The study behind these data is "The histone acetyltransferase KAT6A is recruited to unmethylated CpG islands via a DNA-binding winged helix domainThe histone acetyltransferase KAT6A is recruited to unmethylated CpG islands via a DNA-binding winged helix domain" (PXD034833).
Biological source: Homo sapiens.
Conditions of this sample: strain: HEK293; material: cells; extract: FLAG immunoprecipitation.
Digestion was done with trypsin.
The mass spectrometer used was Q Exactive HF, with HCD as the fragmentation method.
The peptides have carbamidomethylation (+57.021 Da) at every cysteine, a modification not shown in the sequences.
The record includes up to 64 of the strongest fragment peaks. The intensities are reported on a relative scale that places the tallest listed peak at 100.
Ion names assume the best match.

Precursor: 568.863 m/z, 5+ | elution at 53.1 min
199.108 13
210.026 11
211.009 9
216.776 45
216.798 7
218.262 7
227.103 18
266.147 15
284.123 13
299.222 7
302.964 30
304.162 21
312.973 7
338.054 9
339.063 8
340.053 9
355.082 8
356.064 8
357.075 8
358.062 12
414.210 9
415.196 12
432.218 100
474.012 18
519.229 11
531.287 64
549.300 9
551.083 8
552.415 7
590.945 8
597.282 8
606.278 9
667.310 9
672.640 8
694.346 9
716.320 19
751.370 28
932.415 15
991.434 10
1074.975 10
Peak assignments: internal PE-CO (199.108), internal PE (227.103), y4^2 (266.147), internal PEG (284.123), y2 (304.162), y3-H2O (414.210), y3-NH3 (415.196), y3 (432.218), b8^2 (519.229), y4 (531.287), y5 (694.346), b18^3 (716.320), y6 (751.370), b15^2 (932.415)
Rank 1: YPDHMKQHDFFKSAMPEGYVQER
Assignment confidence: probable, 90%
Molecular formula: C127H182N34O37S2; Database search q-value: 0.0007; Residues the ladder does not order: Y1-H8, D9-M15, P16-E17, E22-R23